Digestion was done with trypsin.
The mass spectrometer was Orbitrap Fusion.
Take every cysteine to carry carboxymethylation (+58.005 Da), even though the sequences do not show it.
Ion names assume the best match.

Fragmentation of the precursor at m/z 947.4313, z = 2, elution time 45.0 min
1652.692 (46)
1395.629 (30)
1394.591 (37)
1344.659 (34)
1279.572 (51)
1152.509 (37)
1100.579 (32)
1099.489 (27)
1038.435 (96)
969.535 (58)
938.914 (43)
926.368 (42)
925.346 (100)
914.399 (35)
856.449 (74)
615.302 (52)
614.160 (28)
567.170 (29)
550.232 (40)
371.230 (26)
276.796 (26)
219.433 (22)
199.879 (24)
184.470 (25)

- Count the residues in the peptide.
  Its length is 15 residues.

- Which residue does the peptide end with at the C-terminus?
  The residue is lysine (K).

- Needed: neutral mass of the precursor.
  1892.848 Da, obtained as 2 × (m/z − 1.00728).

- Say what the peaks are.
  550.232 is y4, 925.346 is y7, 1038.435 is y8, 1279.572 is y10, 1394.591 is y11, 1652.692 is y13, 371.230 is b3, 615.302 is b5, 856.449 is b7, 969.535 is b8, 1100.579 is b9, 1344.659 is b11, 938.914 is prec-17^2

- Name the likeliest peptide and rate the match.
  KLEEDQIIMEDQNCK (confidence 0.99)